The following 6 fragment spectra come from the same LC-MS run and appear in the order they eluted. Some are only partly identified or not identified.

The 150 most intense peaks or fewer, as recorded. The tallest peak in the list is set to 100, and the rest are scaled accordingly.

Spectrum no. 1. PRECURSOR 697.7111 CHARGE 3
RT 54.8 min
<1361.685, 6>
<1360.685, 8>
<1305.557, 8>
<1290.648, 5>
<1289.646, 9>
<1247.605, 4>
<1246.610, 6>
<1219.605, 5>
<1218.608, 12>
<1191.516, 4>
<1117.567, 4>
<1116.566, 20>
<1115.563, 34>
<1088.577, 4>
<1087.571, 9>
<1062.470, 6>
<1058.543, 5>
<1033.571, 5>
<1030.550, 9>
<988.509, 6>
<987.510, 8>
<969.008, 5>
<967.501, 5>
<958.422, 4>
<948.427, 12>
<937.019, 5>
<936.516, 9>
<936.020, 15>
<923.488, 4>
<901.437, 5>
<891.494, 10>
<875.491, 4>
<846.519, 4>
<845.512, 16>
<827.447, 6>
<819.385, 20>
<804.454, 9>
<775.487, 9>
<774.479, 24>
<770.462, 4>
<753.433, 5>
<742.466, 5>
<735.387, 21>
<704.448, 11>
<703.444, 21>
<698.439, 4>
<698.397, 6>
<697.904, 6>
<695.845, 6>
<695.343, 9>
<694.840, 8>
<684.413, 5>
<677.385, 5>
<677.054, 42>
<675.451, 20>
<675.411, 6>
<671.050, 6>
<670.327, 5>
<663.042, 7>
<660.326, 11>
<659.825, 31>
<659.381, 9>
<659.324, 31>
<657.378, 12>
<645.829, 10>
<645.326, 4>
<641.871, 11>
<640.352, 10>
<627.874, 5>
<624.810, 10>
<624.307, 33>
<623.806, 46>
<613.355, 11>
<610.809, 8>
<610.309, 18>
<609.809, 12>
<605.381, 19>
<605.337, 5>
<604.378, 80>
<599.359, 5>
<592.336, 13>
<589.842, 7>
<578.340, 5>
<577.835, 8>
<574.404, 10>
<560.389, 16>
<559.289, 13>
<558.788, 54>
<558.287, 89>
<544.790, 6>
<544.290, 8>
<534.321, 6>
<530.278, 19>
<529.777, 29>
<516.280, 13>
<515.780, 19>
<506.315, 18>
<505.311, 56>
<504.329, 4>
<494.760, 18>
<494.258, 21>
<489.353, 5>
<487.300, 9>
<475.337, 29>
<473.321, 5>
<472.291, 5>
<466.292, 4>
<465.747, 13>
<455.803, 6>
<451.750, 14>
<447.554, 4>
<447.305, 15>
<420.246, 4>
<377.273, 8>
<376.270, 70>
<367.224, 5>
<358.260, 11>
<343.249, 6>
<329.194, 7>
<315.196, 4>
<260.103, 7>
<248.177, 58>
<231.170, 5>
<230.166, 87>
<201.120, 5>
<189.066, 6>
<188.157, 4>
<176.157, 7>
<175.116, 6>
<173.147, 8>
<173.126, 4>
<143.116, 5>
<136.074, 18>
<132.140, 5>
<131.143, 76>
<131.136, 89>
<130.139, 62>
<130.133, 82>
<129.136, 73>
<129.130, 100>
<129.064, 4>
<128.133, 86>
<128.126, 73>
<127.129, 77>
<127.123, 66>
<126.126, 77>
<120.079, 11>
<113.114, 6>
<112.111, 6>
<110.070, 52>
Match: (tmt)-RAAQ(deam)LC(cam)GAGMAAVVEK(tmt)
Estimated confidence: 95%
Mods: a TMT 6/10/11-plex tag on the N-terminus, deamidation on Q4, carbamidomethylation on C6 and a TMT 6/10/11-plex tag on K16
Intensity explained: 71%
Residues the ladder does not order: R1-Q4
Labelled peaks: 126.126 reporter, 127.123 reporter, 127.129 reporter, 128.126 reporter, 128.133 reporter, 129.064 int(GA), 129.130 reporter, 129.136 reporter, 130.133 reporter, 130.139 reporter, 131.136 reporter, 131.143 reporter, 132.140 reporter isotope, 189.066 int(GM), 230.166 intact tag, 231.170 intact tag isotope, 260.103 int(AGM), 329.194 b4^2+, 358.260 y1-H2O, 376.270 y1, 377.273 y1 isotope, 465.747 b6^2+, 487.300 y2-H2O, 494.258 b7^2+, 494.760 b7^2+ isotope, 505.311 y2, 506.315 y2 isotope, 529.777 b8^2+, 530.278 b8^2+ isotope, 558.287 b9^2+, 558.788 b9^2+ isotope, 559.289 b9^2+ 2nd isotope, 604.378 y3, 605.381 y3 isotope, 623.806 b10^2+, 624.307 b10^2+ isotope, 624.810 b10^2+ 2nd isotope, 640.352 b4-NH3, 657.378 b4, 659.324 b11^2+, 659.825 b11^2+ isotope, 660.326 b11^2+ 2nd isotope, 694.840 b12^2+, 695.343 b12^2+ isotope, 695.845 b12^2+ 2nd isotope, 703.444 y4, 704.448 y4 isotope, 742.466 a5, 753.433 b5-NH3, 770.462 b5, 774.479 y5, 775.487 y5 isotope, 845.512 y6, 846.519 y6 isotope, 987.510 b7, 988.509 b7 isotope, 1030.550 a8, 1033.571 y8, 1058.543 b8, 1087.571 a9, 1088.577 a9 isotope, 1115.563 b9, 1116.566 b9 isotope, 1117.567 b9 2nd isotope, 1218.608 a10, 1219.605 a10 isotope, 1246.610 b10, 1247.605 b10 isotope

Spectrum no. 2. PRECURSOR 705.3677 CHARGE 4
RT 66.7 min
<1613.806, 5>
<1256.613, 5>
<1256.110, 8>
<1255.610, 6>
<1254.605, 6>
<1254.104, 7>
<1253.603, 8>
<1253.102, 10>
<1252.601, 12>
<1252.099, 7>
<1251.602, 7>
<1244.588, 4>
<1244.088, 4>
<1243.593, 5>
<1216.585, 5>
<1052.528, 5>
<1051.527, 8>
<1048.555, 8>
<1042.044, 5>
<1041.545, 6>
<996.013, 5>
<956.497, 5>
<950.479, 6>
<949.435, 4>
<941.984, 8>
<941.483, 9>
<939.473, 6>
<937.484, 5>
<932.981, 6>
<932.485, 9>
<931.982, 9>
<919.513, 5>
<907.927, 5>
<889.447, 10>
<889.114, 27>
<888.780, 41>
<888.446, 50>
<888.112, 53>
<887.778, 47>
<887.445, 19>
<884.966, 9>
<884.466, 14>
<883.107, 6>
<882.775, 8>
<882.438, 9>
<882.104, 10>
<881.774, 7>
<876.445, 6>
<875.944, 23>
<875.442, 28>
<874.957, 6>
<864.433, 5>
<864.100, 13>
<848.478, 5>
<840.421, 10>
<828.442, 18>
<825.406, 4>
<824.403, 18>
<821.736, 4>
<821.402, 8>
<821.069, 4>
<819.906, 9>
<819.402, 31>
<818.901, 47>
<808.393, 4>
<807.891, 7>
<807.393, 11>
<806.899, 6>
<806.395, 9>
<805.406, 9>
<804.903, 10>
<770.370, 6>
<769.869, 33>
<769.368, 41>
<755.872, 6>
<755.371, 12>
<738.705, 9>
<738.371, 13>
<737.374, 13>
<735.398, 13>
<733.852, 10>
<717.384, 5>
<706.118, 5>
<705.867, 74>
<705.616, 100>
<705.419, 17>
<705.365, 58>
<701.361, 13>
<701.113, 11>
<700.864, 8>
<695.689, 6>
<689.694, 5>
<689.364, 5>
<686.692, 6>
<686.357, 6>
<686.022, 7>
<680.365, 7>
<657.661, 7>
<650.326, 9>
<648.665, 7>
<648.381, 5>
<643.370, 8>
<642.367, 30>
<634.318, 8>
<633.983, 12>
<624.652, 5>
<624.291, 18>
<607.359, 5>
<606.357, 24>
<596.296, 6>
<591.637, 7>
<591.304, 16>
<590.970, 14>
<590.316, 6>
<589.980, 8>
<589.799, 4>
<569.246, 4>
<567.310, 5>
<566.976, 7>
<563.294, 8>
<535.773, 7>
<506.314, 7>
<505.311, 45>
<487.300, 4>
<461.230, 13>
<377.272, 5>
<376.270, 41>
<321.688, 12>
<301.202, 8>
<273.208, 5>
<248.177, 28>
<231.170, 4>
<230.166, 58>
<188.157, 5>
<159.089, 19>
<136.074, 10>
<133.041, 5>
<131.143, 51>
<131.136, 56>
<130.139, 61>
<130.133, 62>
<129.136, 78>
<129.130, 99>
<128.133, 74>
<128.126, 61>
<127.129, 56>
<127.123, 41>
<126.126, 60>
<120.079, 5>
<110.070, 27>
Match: (tmt)-AC(cam)YLSINPQK(tmt)DEALETEK(tmt) plus a sodium ion in place of a proton (+21.982 Da), site not determined
Estimated confidence: 90%
Labelled peaks: 126.126 reporter, 127.123 reporter, 127.129 reporter, 128.126 reporter, 128.133 reporter, 129.130 reporter, 129.136 reporter, 130.133 reporter, 130.139 reporter, 131.136 reporter, 131.143 reporter, 133.041 imm(C(cam)), 136.074 imm(Y), 230.166 intact tag, 231.170 intact tag isotope, 273.208 a1, 301.202 b1, 376.270 y1, 377.272 y1 isotope, 461.230 b2, 487.300 y2-H2O, 505.311 y2, 506.314 y2 isotope, 535.773 y7^2+, 589.980 y11^3+, 590.316 y11^3+ isotope, 596.296 a3, 606.357 y3, 607.359 y3 isotope, 624.291 b3, 700.864 p-H2O^4+, 701.113 p-NH3^4+, 701.361 p-NH3^4+ isotope, 705.365 p^4+, 705.616 p^4+ isotope, 705.867 p^4+ 2nd isotope, 706.118 p^4+ 3rd isotope, 717.384 y4-H2O, 735.398 y4, 737.374 b4, 806.395 b5-H2O, 824.403 b5, 825.406 b5 isotope, 848.478 y5, 874.957 b11^2+, 884.466 y11^2+, 884.966 y11^2+ isotope, 919.513 y6, 937.484 b6, 941.483 y12^2+, 941.984 y12^2+ isotope, 950.479 b12^2+, 1041.545 y14^2+, 1042.044 y14^2+ isotope, 1051.527 b7, 1052.528 b7 isotope

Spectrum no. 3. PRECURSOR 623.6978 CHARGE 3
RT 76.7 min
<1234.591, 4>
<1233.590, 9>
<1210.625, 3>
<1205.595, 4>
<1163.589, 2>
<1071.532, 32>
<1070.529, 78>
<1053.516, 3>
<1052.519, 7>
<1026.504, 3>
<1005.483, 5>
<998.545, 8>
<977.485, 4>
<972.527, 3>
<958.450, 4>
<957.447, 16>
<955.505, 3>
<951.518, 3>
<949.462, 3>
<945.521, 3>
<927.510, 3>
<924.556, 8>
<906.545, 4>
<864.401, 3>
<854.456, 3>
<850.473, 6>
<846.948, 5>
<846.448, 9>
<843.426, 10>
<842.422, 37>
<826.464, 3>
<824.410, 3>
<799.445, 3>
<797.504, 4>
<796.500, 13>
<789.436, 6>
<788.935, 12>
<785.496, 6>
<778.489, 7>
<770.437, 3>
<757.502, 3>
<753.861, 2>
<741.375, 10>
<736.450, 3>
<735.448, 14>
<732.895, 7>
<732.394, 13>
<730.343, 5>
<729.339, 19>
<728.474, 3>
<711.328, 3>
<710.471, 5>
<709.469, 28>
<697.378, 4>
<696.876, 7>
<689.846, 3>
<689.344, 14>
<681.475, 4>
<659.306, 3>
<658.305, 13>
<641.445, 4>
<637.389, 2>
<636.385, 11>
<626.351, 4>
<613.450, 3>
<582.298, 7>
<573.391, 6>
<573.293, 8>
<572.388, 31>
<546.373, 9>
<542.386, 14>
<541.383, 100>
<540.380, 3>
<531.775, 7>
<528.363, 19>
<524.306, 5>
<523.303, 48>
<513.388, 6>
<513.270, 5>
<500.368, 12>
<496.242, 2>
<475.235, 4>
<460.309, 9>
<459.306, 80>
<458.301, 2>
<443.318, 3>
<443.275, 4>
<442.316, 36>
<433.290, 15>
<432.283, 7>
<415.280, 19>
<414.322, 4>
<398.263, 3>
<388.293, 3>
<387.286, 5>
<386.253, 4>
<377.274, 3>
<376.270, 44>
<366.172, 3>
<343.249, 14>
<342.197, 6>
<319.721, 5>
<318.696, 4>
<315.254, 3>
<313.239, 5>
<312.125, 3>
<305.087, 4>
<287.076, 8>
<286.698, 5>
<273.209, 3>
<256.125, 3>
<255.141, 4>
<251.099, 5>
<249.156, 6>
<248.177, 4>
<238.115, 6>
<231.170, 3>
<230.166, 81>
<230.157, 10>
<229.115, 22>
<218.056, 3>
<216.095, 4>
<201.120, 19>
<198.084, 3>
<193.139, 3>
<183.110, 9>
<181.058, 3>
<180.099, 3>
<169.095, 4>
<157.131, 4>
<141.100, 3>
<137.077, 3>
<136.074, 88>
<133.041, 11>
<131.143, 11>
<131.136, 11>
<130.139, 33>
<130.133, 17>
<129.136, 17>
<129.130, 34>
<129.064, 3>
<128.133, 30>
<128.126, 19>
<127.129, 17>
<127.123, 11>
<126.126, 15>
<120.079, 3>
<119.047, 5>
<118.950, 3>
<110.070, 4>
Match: (tmt)-LVVPASQC(cam)GS(-h2o)LIGK(tmt)
Estimated confidence: 55%
Runners-up: something unlisted 45%
Labelled peaks: 126.126 reporter, 127.123 reporter, 127.129 reporter, 128.126 reporter, 128.133 reporter, 129.130 reporter, 129.136 reporter, 130.133 reporter, 130.139 reporter, 131.136 reporter, 131.143 reporter, 133.041 imm(C(cam)), 230.166 intact tag, 231.170 intact tag isotope, 238.115 int(PAS-H2O), 256.125 int(PAS), 287.076 int(C(cam)GS(-h2o)), 315.254 a1, 343.249 b1, 376.270 y1, 377.274 y1 isotope, 414.322 a2, 415.280 y2-H2O, 433.290 y2, 442.316 b2, 443.318 b2 isotope, 513.388 a3, 528.363 y3-H2O, 541.383 b3, 542.386 b3 isotope, 546.373 y3, 641.445 y4-H2O, 681.475 a5, 709.469 b5, 710.471 b5 isotope, 728.474 y5, 778.489 b6-H2O, 785.496 y6, 796.500 b6, 797.504 b6 isotope, 906.545 b7-H2O, 924.556 b7, 927.510 y7-H2O, 945.521 y7, 1210.625 b10

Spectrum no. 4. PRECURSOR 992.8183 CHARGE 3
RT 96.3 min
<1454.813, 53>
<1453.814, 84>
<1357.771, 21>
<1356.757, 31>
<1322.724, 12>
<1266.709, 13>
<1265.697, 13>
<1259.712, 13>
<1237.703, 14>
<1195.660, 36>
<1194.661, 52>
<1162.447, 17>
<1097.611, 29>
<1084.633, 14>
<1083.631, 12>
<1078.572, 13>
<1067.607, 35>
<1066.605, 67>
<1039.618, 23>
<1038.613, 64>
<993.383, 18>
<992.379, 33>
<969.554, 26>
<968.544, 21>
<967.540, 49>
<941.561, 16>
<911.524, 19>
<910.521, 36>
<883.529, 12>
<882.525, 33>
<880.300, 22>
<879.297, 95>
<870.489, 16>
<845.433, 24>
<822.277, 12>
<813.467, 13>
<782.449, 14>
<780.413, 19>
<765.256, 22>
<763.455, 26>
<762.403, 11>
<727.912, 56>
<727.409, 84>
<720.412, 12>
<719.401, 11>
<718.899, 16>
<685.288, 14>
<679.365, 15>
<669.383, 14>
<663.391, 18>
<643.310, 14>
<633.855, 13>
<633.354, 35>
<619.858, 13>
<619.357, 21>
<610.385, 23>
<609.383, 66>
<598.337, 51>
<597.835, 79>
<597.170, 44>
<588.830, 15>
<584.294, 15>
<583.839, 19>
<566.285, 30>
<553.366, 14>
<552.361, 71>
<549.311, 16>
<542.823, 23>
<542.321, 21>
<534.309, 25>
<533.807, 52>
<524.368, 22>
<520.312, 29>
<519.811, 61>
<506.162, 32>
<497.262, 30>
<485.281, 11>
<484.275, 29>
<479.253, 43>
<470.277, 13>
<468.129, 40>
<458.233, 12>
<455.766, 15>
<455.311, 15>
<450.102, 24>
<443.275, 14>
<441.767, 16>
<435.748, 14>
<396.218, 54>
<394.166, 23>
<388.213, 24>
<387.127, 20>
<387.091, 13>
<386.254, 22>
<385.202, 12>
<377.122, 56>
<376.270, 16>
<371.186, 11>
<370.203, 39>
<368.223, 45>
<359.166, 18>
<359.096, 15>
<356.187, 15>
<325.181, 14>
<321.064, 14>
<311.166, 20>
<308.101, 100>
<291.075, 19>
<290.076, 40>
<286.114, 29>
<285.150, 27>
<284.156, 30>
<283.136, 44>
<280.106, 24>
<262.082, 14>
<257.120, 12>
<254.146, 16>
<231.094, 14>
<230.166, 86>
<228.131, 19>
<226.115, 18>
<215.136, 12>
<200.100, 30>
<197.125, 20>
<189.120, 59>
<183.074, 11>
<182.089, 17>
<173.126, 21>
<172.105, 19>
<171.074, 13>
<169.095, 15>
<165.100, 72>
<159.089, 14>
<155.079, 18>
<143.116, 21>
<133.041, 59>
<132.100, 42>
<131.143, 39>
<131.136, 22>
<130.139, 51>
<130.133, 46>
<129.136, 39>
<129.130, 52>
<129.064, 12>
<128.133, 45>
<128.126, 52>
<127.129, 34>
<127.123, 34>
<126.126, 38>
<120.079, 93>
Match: FC(cam)C(cam)EPAGGLTSLTEPPK(tmt)GPGFGVQAGL
Estimated confidence: 90%
Mods: carbamidomethylation on C2, carbamidomethylation on C3 and a TMT 6/10/11-plex tag on K17
Intensity explained: 49%
Residues the ladder does not order: F1-C2, P5-A6, L9-E14, K17-G18, P19-V23, Q24-A25
Labelled peaks: 120.079 imm(F), 126.126 reporter, 127.123 reporter, 127.129 reporter, 128.126 reporter, 128.133 reporter, 129.130 reporter, 129.136 reporter, 130.133 reporter, 130.139 reporter, 131.136 reporter, 131.143 reporter, 132.100 y1, 133.041 imm(C(cam)), 189.120 y2, 226.115 int(PAG), 228.131 int(GGL), 230.166 intact tag, 257.120 int(QAG), 280.106 a2, 283.136 int(PAGG), 285.150 int(GVQ), 308.101 b2, 356.187 int(GVQA), 359.166 int(GPGF), 370.203 y4-H2O, 371.186 y4-NH3, 387.127 int(C(cam)EP), 388.213 y4, 396.218 int(PAGGL), 450.102 int(C(cam)C(cam)E), 458.233 int(PGFGV), 468.129 b3, 497.262 int(PAGGLT), 552.361 int(PPK(tmt)), 553.366 int(PPK(tmt)) isotope, 597.170 b4, 609.383 int(PPK(tmt)G), 610.385 int(PPK(tmt)G) isotope, 718.899 y13-NH3^2+, 719.401 y13-NH3^2+ isotope, 727.409 y13^2+, 727.912 y13^2+ isotope, 763.455 int(PPK(tmt)GPG), 765.256 b6, 813.467 int(PK(tmt)GPGF), 822.277 b7, 845.433 y9, 879.297 b8, 880.300 b8 isotope, 1162.447 b11-H2O, 1259.712 y11, 1356.757 y12, 1357.771 y12 isotope, 1453.814 y13, 1454.813 y13 isotope

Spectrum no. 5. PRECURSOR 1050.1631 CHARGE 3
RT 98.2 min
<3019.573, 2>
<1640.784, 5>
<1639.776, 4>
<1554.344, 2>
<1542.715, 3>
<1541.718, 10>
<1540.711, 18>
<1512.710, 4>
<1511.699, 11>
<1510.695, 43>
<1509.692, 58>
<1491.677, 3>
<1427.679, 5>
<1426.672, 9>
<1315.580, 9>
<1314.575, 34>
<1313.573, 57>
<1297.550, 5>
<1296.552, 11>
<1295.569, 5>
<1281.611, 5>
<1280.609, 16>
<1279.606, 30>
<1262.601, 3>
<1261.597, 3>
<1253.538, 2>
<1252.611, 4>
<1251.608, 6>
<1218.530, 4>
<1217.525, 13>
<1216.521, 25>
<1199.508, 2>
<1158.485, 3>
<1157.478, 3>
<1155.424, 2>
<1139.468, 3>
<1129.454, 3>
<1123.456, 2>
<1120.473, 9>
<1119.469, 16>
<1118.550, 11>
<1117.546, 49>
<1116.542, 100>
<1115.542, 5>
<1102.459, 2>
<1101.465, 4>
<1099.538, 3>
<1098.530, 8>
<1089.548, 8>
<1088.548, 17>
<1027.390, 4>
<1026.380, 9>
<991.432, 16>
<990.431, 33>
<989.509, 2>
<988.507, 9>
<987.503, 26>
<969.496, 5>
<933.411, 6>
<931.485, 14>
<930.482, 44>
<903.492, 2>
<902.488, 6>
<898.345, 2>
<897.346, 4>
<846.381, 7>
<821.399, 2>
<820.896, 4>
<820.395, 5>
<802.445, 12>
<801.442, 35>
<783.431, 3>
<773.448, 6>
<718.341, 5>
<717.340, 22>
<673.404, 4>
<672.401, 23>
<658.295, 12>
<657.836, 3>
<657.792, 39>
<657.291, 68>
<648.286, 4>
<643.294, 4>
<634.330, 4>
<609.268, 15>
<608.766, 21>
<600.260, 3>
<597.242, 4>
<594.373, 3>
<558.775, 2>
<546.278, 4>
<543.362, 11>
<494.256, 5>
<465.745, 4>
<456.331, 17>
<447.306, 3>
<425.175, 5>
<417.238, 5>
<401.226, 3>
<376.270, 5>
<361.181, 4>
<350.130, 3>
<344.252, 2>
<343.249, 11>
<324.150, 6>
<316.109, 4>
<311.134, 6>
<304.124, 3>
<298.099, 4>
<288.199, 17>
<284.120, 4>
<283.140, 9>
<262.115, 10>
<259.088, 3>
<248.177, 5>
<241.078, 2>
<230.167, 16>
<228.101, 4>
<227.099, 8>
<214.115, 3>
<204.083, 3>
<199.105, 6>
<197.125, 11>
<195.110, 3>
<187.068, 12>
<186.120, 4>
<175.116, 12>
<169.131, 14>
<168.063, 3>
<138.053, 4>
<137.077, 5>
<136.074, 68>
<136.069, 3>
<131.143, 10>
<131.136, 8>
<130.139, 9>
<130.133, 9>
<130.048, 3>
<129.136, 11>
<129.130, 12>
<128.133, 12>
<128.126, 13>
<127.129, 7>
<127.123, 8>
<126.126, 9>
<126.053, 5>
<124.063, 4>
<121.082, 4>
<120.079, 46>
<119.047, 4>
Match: (tmt)-LLSQ(deam)EEGEYFNVPVPPEGSEGNEELR
Estimated confidence: 99%
Mods: a TMT 6/10/11-plex tag on the N-terminus and deamidation on Q4
Intensity explained: 92%
Residues the ladder does not order: P13-V14, G21-N22
Labelled peaks: 120.079 imm(F), 121.082 imm(F) isotope, 126.126 reporter, 127.123 reporter, 127.129 reporter, 128.126 reporter, 128.133 reporter, 129.130 reporter, 129.136 reporter, 130.133 reporter, 130.139 reporter, 131.136 reporter, 131.143 reporter, 136.074 imm(Y), 137.077 imm(Y) isotope, 169.131 int(VP-CO), 175.116 y1, 186.120 int(NV-CO), 187.068 int(EG), 195.110 int(PP), 197.125 int(VP), 199.105 int(PE-CO), 214.115 int(NV), 227.099 int(PE), 230.167 intact tag, 241.078 int(Q(deam)E-H2O), 259.088 int(Q(deam)E), 262.115 int(FN), 283.140 int(YF-CO), 284.120 int(PEG), 288.199 y2, 298.099 int(EEG-H2O), 311.134 int(YF), 316.109 int(EEG), 324.150 int(PPE), 343.249 b1, 344.252 b1 isotope, 350.130 int(GEY), 361.181 int(FNV), 417.238 y3, 425.175 int(YFN), 456.331 b2, 543.362 b3, 546.278 y4, 597.242 int(PPEGSE), 608.766 y11^2+, 609.268 y11^2+ isotope, 643.294 y5-NH3, 648.286 y12-H2O^2+, 657.291 y12^2+, 657.792 y12^2+ isotope, 658.295 y12^2+ 2nd isotope, 672.401 b4, 673.404 b4 isotope, 717.340 y6, 718.341 y6 isotope, 773.448 a5, 783.431 b5-H2O, 801.442 b5, 802.445 b5 isotope, 846.381 y7, 902.488 a6, 903.492 a6 isotope, 930.482 b6, 931.485 b6 isotope, 933.411 y8, 969.496 b7-H2O, 987.503 b7, 988.507 b7 isotope, 989.509 b7 2nd isotope, 990.431 y9, 991.432 y9 isotope, 1088.548 a8, 1089.548 a8 isotope, 1098.530 b8-H2O, 1099.538 b8-H2O isotope, 1101.465 y10-H2O, 1102.459 y10-H2O isotope, 1116.542 b8, 1117.546 b8 isotope, 1118.550 b8 2nd isotope, 1119.469 y10, 1120.473 y10 isotope, 1199.508 y11-NH3, 1216.521 y11, 1217.525 y11 isotope, 1218.530 y11 2nd isotope, 1251.608 a9, 1252.611 a9 isotope, 1261.597 b9-H2O, 1262.601 b9-H2O isotope, 1279.606 b9, 1280.609 b9 isotope, 1281.611 b9 2nd isotope, 1295.569 y12-H2O, 1296.552 y12-NH3, 1297.550 y12-NH3 isotope, 1313.573 y12, 1314.575 y12 isotope, 1315.580 y12 2nd isotope, 1426.672 b10, 1427.679 b10 isotope, 1491.677 y14-H2O, 1509.692 y14, 1510.695 y14 isotope, 1511.699 y14 2nd isotope, 1512.710 a11, 1540.711 b11, 1541.718 b11 isotope, 1542.715 b11 2nd isotope, 1639.776 b12, 1640.784 b12 isotope

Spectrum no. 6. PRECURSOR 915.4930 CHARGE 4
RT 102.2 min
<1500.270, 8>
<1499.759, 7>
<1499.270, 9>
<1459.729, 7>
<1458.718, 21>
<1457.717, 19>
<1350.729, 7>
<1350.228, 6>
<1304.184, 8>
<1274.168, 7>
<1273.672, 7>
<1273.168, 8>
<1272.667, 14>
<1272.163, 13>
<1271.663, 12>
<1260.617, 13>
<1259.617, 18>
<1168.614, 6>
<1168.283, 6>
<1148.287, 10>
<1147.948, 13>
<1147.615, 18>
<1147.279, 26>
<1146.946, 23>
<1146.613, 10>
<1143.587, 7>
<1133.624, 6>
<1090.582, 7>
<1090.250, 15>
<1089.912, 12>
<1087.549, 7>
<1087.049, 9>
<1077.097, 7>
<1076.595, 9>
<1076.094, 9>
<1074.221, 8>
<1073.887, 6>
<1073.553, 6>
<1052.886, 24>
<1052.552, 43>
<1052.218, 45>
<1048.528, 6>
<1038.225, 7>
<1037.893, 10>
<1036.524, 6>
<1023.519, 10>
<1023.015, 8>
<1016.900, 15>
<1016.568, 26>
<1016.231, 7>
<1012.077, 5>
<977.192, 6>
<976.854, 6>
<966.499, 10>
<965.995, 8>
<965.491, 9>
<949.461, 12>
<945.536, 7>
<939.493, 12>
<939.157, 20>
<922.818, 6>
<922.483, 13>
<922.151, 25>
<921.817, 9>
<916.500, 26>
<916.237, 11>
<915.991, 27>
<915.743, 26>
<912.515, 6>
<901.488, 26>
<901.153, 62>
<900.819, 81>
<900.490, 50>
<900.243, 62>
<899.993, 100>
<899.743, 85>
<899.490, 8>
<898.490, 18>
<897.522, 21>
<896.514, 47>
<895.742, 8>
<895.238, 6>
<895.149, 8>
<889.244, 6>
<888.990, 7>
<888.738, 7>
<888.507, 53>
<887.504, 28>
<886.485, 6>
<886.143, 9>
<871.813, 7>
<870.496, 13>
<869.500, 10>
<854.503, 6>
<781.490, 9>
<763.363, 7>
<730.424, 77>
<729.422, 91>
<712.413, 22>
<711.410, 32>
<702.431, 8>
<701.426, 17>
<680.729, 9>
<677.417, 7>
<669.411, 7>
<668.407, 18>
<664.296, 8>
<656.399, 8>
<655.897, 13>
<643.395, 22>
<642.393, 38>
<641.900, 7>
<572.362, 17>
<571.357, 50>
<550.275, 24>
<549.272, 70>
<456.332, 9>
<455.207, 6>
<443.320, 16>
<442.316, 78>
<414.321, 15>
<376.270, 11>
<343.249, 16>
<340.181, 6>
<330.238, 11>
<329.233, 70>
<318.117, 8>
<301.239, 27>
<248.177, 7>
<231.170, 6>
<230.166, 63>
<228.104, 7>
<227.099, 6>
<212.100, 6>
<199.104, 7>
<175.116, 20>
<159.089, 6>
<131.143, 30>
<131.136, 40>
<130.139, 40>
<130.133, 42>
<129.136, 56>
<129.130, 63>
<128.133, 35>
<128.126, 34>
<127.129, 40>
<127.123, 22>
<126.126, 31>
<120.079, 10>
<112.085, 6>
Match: (tmt)-VIPELN(deam)GK(tmt)LTGM(ox)AFRVPTPNVSVVDLTC(cam)R
Estimated confidence: 90%
Mods: a TMT 6/10/11-plex tag on the N-terminus, deamidation on N6, a TMT 6/10/11-plex tag on K8, oxidation on M12 and carbamidomethylation on C28
Intensity explained: 39%
Residues the ladder does not order: P3-E4, G7-K8, L9-V16, P17-T18, P19-N20, S22-V23, L26-C28
Labelled peaks: 112.085 imm(R-NH3), 120.079 imm(F), 126.126 reporter, 127.123 reporter, 127.129 reporter, 128.126 reporter, 128.133 reporter, 129.130 reporter, 129.136 reporter, 130.133 reporter, 130.139 reporter, 131.136 reporter, 131.143 reporter, 175.116 y1, 230.166 intact tag, 231.170 intact tag isotope, 301.239 a1, 318.117 y2-NH3, 329.233 b1, 330.238 b1 isotope, 340.181 int(IPE), 414.321 a2, 442.316 b2, 443.320 b2 isotope, 455.207 int(PELN(deam)), 549.272 y4, 550.275 y4 isotope, 655.897 b8^2+, 656.399 b8^2+ isotope, 664.296 y5, 668.407 b4, 669.411 b4 isotope, 763.363 y6, 781.490 b5, 896.514 b6, 897.522 b6 isotope, 899.490 p-CH4SO^4+, 921.817 y23^3+, 922.151 y23^3+ isotope, 922.483 y23^3+ 2nd isotope, 922.818 y23^3+ 3rd isotope, 949.461 y8, 1048.528 y9, 1259.617 y11, 1260.617 y11 isotope, 1457.717 y13, 1458.718 y13 isotope, 1459.729 y13 2nd isotope

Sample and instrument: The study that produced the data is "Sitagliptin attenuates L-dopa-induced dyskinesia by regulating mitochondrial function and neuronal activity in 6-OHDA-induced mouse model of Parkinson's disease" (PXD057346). Sample organism: Mus musculus. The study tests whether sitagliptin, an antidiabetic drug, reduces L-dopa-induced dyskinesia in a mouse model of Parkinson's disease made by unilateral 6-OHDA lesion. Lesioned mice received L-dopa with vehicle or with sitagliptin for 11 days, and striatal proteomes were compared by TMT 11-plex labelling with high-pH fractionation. Recorded for this sample: run type: fraction series; material: striatum; mixed conditions: vehicle + L-dopa and sitagliptin + L-dopa; fraction: fraction 01. Protease for the digest: trypsin. Note that the data were acquired on Orbitrap Exploris 240 with HCD fragmentation.